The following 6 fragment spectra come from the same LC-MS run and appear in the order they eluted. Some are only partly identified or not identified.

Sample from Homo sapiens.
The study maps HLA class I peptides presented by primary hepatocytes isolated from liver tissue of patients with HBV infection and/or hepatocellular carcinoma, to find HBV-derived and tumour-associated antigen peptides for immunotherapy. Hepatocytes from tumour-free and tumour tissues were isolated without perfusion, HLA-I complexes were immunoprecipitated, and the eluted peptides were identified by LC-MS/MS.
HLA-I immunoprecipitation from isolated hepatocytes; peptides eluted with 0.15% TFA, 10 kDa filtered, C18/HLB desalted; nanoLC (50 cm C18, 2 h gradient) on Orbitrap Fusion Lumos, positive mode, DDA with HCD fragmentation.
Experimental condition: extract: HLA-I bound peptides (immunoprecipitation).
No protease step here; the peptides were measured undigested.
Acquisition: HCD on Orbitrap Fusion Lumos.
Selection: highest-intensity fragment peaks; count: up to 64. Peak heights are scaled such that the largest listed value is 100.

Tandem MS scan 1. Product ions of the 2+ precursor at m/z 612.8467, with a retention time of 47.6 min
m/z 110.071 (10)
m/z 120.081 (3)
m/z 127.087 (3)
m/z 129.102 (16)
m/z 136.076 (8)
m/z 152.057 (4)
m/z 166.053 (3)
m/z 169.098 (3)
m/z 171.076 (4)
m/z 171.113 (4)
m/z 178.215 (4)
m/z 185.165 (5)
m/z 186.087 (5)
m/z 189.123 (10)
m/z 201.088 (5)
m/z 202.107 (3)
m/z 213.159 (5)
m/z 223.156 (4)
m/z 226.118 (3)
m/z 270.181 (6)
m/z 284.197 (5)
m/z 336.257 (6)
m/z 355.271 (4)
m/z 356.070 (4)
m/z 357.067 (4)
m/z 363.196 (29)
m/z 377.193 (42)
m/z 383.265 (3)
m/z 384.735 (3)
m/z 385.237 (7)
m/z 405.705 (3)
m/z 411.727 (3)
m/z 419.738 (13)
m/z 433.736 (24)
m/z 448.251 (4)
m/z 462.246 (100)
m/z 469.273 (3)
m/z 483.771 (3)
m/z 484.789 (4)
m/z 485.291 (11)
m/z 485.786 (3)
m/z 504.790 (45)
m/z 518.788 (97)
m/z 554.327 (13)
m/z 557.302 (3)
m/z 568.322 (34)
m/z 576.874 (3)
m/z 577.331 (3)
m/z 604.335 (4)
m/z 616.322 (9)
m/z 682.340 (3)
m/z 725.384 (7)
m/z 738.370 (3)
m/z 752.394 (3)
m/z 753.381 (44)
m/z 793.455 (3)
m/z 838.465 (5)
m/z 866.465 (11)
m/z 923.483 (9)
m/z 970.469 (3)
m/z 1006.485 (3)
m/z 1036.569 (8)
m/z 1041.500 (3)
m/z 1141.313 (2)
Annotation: 110.071 = imm. H, 136.076 = imm. Y, 169.098 = b2, 171.113 = y2-H2O, 185.165 = internal LV-CO, 189.123 = y2, 213.159 = internal LV, 270.181 = internal GLV, 284.197 = y3-H2O, 377.193 = b6(2+), 383.265 = internal IGLV, 433.736 = b7(2+), 462.246 = b8(2+), 518.788 = b9(2+), 568.322 = b10(2+), 577.331 = y10(2+), 604.335 = p-NH3(2+), 616.322 = b5, 682.340 = internal PRYQH, 725.384 = a6, 753.381 = b6, 838.465 = a7, 866.465 = b7, 923.483 = b8, 1036.569 = b9
Candidate sequences:
- APRYQHIGLVA | highly likely

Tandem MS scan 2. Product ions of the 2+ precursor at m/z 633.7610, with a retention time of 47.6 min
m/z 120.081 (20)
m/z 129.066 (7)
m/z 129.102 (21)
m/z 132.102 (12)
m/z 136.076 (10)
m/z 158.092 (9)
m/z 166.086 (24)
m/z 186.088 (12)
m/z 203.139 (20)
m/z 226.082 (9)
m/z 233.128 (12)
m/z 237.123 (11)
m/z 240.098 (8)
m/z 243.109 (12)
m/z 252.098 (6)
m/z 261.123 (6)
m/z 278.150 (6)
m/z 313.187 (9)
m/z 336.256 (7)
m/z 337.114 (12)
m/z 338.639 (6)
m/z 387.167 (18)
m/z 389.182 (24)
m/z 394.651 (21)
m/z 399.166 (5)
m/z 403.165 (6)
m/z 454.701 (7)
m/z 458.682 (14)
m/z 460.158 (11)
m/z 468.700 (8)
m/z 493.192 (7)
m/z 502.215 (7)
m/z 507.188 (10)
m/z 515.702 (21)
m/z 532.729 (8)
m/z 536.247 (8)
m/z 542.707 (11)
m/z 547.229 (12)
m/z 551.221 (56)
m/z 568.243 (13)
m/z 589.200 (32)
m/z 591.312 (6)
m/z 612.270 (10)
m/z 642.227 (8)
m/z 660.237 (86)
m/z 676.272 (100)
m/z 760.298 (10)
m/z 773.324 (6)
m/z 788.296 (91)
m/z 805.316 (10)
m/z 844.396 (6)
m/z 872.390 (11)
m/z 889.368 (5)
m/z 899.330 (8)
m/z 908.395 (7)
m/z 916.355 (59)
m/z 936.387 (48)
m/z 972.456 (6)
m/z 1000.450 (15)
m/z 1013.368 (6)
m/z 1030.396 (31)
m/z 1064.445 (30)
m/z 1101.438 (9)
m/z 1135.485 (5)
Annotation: nothing assigned
Candidate sequences: unidentified
A peptide near this m/z would explain some peaks: RM[Oxidation]QDEPYQAL/2 at m/z 633.79, with 132.102 = y1, 203.139 = y2, 547.229 = b4, 591.312 = y5, 676.272 = b5, 773.324 = b6, 936.387 = b7, 1064.445 = b8, 1135.485 = b9

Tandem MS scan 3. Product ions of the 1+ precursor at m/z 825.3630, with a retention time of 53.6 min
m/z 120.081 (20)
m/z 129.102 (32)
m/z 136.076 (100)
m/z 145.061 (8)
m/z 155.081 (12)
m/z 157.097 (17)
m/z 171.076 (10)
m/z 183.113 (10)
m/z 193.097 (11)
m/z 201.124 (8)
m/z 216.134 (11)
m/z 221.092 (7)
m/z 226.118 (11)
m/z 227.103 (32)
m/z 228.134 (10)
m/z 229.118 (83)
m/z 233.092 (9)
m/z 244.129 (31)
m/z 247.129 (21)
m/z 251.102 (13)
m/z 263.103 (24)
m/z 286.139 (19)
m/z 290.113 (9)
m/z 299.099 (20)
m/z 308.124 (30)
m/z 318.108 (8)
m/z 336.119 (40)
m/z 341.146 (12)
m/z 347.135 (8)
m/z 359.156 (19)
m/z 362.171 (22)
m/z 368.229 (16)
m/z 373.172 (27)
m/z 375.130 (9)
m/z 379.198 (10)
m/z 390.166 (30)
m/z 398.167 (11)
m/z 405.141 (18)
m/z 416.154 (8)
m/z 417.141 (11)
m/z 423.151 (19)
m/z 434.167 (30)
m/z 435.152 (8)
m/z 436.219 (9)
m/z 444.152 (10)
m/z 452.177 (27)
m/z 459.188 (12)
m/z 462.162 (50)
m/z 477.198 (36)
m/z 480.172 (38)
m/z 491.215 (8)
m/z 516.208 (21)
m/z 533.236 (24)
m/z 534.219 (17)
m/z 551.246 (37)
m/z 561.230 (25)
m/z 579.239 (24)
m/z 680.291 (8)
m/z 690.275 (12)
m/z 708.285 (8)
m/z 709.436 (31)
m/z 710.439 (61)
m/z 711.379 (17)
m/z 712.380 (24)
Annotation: 136.076 = imm. Y, 145.061 = a2, 226.118 = internal SGV-H2O, 229.118 = y2-H2O, 244.129 = internal SGV, 247.129 = y2, 286.139 = internal GVE, 308.124 = a3, 336.119 = b3, 373.172 = internal SGVE, 405.141 = b4-H2O, 423.151 = b4, 452.177 = a5, 462.162 = b5-H2O, 480.172 = b5, 551.246 = a6, 561.230 = b6-H2O, 579.239 = b6, 680.291 = a7, 690.275 = b7-H2O, 708.285 = b7
Candidate sequences:
- DGYSGVEV | highly likely

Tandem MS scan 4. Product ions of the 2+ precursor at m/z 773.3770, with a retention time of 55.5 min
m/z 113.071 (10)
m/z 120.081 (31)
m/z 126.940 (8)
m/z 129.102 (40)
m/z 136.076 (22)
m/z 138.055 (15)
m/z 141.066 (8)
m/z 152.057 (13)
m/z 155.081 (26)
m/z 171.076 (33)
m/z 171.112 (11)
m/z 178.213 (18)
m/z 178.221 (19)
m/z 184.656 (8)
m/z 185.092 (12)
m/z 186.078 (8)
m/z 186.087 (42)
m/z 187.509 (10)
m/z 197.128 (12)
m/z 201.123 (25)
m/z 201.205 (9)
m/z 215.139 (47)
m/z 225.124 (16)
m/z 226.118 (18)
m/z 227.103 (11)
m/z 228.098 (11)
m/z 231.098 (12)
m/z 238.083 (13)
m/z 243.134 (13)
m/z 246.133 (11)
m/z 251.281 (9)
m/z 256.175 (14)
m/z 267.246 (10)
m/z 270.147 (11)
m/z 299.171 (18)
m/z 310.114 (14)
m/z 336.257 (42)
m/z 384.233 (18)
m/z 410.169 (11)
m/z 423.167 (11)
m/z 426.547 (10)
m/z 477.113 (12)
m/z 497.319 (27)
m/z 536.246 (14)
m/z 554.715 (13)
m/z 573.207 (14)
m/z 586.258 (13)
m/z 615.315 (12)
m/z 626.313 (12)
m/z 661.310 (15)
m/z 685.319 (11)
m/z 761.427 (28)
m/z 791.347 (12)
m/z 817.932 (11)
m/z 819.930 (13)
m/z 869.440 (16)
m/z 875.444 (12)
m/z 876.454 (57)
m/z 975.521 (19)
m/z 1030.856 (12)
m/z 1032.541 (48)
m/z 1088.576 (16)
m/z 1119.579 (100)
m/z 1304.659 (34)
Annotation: nothing assigned
Candidate sequences: unassigned

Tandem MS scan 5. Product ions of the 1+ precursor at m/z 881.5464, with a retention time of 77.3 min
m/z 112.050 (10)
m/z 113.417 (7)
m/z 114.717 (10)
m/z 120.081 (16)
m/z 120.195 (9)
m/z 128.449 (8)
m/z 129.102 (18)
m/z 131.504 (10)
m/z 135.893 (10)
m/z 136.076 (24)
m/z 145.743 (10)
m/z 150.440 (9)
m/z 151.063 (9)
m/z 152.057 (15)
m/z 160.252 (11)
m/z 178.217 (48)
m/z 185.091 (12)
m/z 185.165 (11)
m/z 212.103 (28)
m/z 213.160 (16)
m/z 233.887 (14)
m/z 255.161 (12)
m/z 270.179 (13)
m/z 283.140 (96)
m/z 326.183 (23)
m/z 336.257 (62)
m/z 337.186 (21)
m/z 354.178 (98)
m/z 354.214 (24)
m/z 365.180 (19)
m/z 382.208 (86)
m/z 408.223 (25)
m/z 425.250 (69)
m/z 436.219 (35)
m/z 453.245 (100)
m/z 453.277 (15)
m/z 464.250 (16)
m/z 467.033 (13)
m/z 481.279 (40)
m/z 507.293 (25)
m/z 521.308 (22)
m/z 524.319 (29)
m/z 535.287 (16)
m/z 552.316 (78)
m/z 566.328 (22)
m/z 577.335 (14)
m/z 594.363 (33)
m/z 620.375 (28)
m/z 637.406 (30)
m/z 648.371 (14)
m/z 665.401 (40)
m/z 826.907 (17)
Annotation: 270.179 = internal AVV, 283.140 = b3, 326.183 = a4, 354.178 = b4, 382.208 = internal PNAV, 425.250 = a5, 436.219 = b5-NH3, 453.245 = b5, 481.279 = internal PNAVV, 524.319 = a6, 535.287 = b6-NH3, 552.316 = b6, 594.363 = internal PNAVVL, 637.406 = a7, 648.371 = b7-NH3, 665.401 = b7
Candidate sequences:
- APNAVVLVV | highly likely

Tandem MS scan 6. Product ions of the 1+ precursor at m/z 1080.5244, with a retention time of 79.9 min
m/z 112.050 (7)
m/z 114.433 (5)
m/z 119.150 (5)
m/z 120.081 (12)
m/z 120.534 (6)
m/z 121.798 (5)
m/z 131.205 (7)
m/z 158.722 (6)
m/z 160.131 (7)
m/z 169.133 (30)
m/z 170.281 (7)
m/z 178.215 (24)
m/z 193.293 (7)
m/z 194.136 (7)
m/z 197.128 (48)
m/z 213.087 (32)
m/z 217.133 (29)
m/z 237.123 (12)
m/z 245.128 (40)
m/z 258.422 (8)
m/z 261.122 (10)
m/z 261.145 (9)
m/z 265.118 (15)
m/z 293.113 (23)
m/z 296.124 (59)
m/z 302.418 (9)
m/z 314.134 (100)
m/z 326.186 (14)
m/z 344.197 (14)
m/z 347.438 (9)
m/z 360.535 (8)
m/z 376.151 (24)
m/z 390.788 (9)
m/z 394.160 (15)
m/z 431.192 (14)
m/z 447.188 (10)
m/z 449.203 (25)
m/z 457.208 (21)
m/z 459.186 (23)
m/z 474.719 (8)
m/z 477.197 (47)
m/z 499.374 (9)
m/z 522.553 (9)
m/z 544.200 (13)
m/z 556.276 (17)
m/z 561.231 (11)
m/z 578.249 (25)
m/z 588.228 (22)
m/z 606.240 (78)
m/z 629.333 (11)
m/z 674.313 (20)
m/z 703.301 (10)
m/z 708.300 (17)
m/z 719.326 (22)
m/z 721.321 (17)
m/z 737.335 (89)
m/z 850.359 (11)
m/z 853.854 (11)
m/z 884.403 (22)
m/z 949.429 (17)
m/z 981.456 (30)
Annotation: 120.081 = imm. F, 169.133 = a2, 197.128 = b2, 261.145 = y2, 296.124 = internal PDT-H2O, 314.134 = internal PDT, 344.197 = b3, 376.151 = internal TYE-H2O, 394.160 = internal TYE, 457.208 = internal PFPD, 477.197 = internal PDTY, 556.276 = b5, 606.240 = internal PDTYE, 719.326 = y6-H2O, 721.321 = internal PFPDTY, 737.335 = y6, 884.403 = y7, 949.429 = b8, 981.456 = y8
Candidate sequences:
- VPFPDTYEI | highly likely